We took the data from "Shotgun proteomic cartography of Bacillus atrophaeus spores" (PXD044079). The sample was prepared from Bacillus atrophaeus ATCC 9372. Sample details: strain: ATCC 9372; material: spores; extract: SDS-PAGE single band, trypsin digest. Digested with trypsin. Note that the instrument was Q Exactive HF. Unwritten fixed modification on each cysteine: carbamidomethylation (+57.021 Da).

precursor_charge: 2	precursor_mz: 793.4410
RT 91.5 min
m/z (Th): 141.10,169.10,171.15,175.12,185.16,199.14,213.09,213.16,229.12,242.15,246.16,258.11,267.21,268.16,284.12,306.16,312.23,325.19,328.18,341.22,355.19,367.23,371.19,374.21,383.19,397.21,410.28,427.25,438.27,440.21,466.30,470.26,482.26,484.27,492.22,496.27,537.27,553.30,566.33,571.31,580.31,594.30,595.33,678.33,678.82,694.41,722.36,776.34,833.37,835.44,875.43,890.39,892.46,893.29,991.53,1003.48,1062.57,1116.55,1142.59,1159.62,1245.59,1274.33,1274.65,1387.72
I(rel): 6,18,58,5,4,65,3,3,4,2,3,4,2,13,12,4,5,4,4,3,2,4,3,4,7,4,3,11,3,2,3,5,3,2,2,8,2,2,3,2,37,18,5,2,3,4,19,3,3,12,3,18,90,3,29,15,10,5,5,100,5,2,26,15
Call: VVIDPAVGLQGYQAR
Chance of being right: 0.99
Not ruled out: none close
PTMs: none | Formula: C71H116N20O21 | Calculated monoisotopic mass: 1584.8624 Da | Matched intensity: 83% | Bonds covered: 12 of 14 | From protein: Succinate--CoA ligase [ADP-forming] subunit beta (sucC, A0ABN3Z9V8) | Residues: 147-161 | Measured neutral mass: 1584.867 Da | Order taken from the database: G11-Y12
Fragment assignments: 141.10 internal-PA-CO | 169.10 internal-PA | 171.15 a2 | 175.12 y1 | 199.14 b2 | 213.09 internal-DP | 229.12 internal-ID | 242.15 internal-LQ | 246.16 y2 | 268.16 internal-PAV | 284.12 internal-DPA | 312.23 b3 | 325.19 internal-PAVG | 328.18 internal-VID | 374.21 y3 | 383.19 internal-DPAV | 397.21 internal-IDPA | 427.25 b4 | 438.27 internal-PAVGL | 496.27 y9 2+ | 566.33 internal-PAVGLQ | 580.31 y11 2+ | 594.30 y5 | 694.41 b7 | 722.36 y6 | 835.44 y7 | 875.43 y8-NH3 | 892.46 y8 | 991.53 y9 | 1062.57 y10 | 1142.59 y11-NH3 | 1159.62 y11 | 1274.65 y12 | 1387.72 y13
Looks chimeric with: VLQEILGGHFGEMR, 2+, precursor 793.41. Ions: 213.16 b2 | 306.16 y2 | 341.22 b3 | 470.26 b4 | 492.22 y4 | 833.37 y7 | 890.39 y8 | 1003.48 y9 | 1245.59 y11